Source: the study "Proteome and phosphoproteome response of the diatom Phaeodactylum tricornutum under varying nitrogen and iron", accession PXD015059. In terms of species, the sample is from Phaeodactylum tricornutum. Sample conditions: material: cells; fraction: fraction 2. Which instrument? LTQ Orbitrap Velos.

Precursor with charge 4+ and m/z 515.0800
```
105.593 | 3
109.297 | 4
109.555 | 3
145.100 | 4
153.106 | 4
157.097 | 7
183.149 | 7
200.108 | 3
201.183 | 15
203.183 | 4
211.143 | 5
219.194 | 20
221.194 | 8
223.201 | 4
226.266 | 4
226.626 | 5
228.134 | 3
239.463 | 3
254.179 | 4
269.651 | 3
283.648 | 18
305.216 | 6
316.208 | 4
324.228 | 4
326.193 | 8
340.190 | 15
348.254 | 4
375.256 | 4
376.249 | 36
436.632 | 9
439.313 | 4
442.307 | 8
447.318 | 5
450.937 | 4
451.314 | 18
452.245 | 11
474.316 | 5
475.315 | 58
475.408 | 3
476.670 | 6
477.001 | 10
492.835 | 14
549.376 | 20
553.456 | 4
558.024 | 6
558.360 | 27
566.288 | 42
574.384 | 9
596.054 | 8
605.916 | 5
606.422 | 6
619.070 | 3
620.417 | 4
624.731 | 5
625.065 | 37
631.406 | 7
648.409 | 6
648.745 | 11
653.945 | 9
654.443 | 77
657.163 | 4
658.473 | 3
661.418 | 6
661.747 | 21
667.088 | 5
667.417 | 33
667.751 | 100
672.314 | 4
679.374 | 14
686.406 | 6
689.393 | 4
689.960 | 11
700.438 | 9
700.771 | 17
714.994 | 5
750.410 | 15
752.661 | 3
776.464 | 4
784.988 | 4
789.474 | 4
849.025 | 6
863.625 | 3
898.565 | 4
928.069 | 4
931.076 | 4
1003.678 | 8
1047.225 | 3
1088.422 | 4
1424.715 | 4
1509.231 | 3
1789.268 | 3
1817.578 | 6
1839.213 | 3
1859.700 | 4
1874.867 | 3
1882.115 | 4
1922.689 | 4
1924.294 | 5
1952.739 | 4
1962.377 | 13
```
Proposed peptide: [+304.2054]-M[+15.9949]NLAPLLTK[+304.2054]K[+304.2054] 99%
Elemental formula: C72[13C]21H165N22[15N]3O23S | Calculated mass: 2056.2846 Da | Explained intensity: 26% | Bonds covered: 9 of 9 | Precursor neutral mass: 2056.291 Da
Ions assigned: 305.22 is cleaved tag | 324.23 is PLL internal | 436.63 is y6+++ | 442.31 is y2++ | 451.31 is y1+ | 452.25 is b1+ | 492.84 is y3++ | 549.38 is y4++ | 566.29 is b2+ | 605.92 is y5++ | 606.42 is y5++ iso1 | 654.44 is y6++ | 679.37 is b3+ | 686.41 is b4-CH4SO+ | 689.96 is y7++ | 750.41 is b4+